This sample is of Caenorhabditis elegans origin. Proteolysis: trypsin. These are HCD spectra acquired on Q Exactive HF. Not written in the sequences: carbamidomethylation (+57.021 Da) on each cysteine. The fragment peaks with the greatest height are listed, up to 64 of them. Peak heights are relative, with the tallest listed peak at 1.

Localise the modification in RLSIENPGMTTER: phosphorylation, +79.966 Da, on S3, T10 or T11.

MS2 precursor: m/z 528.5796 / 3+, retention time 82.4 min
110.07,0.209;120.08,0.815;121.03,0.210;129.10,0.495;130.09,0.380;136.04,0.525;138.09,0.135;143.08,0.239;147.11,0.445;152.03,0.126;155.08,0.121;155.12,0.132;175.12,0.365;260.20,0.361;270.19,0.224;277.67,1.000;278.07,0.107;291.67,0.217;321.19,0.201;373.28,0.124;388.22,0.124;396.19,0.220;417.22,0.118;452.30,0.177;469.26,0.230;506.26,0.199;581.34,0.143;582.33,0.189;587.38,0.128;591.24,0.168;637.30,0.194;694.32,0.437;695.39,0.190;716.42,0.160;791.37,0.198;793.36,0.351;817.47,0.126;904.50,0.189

Placement on S3 fits y7 2+ at 396.19, y6 at 694.32 and b6 at 793.36; placement on T10 does not. A fit to y7 2+ at 396.19, y6 at 694.32 and b6 at 793.36 is obtained with S3 and not with T11. The site is S3: RLS(+79.97)IENPGMTTER.

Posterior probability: 99%
Assignments: 175.12 is y1; 270.19 is b2; 396.19 is y7 2+; 452.30 is b4-H3PO4; 506.26 is y4; 581.34 is b5-H3PO4; 637.30 is y5; 694.32 is y6; 695.39 is b6-H3PO4; 791.37 is y7; 793.36 is b6